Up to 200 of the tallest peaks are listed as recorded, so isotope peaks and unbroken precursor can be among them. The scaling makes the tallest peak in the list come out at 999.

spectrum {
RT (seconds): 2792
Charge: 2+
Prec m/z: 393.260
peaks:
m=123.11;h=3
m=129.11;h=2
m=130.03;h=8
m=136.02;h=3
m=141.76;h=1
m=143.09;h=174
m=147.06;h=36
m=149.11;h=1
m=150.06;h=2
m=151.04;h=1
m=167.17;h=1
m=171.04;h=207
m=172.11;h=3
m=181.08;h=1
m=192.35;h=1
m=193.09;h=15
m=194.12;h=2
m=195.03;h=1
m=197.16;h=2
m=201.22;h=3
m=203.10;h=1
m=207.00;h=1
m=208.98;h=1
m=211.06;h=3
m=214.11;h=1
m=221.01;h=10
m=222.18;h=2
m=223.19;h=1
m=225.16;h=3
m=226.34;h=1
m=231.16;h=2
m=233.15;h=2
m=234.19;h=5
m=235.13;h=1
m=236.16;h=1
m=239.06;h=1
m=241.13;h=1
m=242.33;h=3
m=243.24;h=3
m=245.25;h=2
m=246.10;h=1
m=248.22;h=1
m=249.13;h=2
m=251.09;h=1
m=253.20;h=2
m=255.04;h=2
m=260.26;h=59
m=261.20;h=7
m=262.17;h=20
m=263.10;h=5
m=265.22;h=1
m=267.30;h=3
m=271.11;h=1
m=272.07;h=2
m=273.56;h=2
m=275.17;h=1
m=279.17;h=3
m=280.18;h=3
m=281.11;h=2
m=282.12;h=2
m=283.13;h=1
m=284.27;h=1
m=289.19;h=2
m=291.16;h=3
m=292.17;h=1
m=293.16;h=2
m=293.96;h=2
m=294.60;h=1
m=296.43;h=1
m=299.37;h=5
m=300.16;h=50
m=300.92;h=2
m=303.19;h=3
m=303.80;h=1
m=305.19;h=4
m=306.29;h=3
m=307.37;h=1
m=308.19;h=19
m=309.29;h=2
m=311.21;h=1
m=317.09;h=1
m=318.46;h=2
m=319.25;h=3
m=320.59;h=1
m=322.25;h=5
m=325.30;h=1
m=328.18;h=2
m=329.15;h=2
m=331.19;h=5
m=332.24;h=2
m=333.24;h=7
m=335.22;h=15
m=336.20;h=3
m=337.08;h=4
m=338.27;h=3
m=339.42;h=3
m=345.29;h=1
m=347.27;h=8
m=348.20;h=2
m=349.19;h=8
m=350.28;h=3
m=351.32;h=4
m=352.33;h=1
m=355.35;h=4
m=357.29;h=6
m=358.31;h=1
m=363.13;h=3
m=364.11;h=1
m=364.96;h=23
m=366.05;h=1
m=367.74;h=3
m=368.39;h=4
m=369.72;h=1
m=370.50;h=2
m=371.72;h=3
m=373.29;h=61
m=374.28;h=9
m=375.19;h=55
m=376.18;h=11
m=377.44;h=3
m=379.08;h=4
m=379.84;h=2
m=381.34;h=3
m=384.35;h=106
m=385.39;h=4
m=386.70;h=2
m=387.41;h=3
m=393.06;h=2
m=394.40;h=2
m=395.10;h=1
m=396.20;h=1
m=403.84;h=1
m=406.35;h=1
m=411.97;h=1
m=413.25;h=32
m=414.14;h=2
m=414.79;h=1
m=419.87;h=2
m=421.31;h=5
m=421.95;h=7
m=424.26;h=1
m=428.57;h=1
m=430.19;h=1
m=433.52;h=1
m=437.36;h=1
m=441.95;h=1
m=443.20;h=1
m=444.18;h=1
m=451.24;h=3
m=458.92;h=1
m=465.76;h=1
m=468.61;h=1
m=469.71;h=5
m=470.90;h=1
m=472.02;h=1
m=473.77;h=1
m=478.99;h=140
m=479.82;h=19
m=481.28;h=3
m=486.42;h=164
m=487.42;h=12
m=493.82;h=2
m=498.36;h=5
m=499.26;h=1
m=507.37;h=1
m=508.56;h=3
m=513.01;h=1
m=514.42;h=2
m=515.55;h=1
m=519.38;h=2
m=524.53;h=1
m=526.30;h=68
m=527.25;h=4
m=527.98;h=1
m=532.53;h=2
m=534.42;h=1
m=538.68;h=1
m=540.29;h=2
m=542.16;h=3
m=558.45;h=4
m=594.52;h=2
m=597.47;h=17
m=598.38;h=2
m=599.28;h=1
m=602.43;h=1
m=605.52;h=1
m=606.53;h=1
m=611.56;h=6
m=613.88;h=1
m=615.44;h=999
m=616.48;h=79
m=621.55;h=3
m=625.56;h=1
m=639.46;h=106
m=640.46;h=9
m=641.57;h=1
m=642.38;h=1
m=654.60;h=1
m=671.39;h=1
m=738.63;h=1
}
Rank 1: LGELLIK [0.45]; GLELILK [0.20]; GLELLIK [0.15]; anything else [0.20]
Interpreted peaks for the leading candidate:
143.09	a2+
147.06	y1+
171.04	b2+
260.26	y2+
300.16	b3+
373.29	y3+
374.28	y3+ isotope
384.35	precursor-H2O++
413.25	b4+
414.14	b4+ isotope
486.42	y4+
487.42	y4+ isotope
526.30	b5+
527.25	b5+ isotope
615.44	y5+
616.48	y5+ isotope
639.46	b6+
640.46	b6+ isotope

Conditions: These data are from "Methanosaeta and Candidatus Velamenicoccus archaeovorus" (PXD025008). Conditions of this sample: run type: fraction series; organism: Methanosaeta and Candidatus Velamenicoccus archaeovorus (enrichment culture); material: cells; medium: methanogenic medium with limonene as carbon source; extract: 10 000 S pellet (10kS cells); fraction: gel slice 02. Proteins were cut into peptides with trypsin. Acquisition: CID on LTQ Orbitrap Velos. Fragment m/z values are accurate only to about 0.5.